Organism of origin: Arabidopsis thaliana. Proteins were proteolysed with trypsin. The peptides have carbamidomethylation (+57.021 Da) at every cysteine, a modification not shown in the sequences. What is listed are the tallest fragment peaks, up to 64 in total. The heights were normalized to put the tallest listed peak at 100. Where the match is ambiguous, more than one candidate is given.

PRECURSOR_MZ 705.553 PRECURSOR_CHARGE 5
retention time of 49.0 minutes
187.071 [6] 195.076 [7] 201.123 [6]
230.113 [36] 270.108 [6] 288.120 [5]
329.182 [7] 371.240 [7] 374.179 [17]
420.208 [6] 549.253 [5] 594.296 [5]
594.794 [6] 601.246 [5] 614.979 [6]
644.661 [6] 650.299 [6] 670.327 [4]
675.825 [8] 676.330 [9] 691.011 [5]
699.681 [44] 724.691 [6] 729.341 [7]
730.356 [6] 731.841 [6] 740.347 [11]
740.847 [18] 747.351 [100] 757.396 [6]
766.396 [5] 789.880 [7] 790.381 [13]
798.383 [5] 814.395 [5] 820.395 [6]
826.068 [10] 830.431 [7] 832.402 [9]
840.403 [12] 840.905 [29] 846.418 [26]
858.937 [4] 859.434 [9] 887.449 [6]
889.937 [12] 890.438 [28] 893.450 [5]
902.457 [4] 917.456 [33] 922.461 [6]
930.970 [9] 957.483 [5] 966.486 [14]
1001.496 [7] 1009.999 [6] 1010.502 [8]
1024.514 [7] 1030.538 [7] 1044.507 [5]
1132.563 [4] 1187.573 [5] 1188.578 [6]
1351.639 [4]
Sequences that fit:
  EWKPKPVVNHNTTQGSGASSTGETLAVPTEASDK: probable, 90%
Mods: none | Formula: C150H239N43O55 | Share of listed intensity explained: 55% | Backbone bonds with an ion: 16 of 33 | Order not shown by the fragments: E1-T13, S20-G22, A31-K34
Labelled peaks: int. GE 187.071 | int. TQ 230.113 | int. TGE-H2O 270.108 | int. TGE 288.120 | y7 2+ 374.179 | y4 420.208 | y5 549.253 | int. PTEASD 601.246 | b18 3+ 644.661 | y6 650.299 | y7-H2O 729.341 | y7 747.351 | b13-H2O 2+ 757.396 | b13 2+ 766.396 | b23 3+ 798.383 | b14 2+ 830.431 | y17 2+ 832.402 | y8 846.418 | b15 2+ 858.937 | b15 2+ M+1 859.434 | b26 3+ 893.450 | b16 2+ 902.457 | y9 917.456 | b17-NH3 2+ 922.461 | b17 2+ 930.970 | b18-H2O 2+ 957.483 | b18 2+ 966.486 | b19-NH3 2+ 1001.496 | b19 2+ 1009.999 | b19 2+ M+1 1010.502 | y10 1030.538 | b20-H2O 2+ 1044.507 | b22 2+ 1132.563